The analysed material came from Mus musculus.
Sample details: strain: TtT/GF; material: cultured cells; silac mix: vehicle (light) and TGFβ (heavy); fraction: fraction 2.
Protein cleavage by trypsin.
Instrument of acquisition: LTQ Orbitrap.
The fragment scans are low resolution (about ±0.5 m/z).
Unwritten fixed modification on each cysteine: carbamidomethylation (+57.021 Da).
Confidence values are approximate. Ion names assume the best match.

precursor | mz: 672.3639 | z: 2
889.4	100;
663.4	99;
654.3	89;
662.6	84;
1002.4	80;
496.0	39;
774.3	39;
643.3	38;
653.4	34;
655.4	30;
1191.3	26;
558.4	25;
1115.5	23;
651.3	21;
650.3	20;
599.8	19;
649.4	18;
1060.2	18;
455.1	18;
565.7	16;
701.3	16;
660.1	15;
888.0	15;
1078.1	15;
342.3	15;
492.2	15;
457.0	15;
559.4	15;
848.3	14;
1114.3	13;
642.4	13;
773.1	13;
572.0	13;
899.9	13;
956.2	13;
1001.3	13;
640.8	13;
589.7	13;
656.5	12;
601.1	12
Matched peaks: y4 = 496.0 | y5 +F = 643.3 | y6 +M = 774.3 | y7 +D = 889.4 | y8 +L = 1002.4 | y9 +I = 1115.5 | y9++ = 558.4 | b3 +LDI = 342.3 | b4 +L = 455.1 | b6 +DM = 701.3 | b7 +F = 848.3 | b10 +TEI = 1191.3 | p-H2O++ = 663.4
Call: LDILDMFTEIK[Label:13C(6)]
Conf.: firm
Other possibilities: none found
Elemental formula: C55[13C]6H100N12O19S | Calculated monoisotopic mass: 1342.7150 Da | Mass error: -1.3 ppm | Intensity explained: 48% | Bonds covered: 7 of 10 | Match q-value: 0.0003 | Precursor neutral mass: 1342.713 Da | Order taken from the database: L1-D2, T8-I10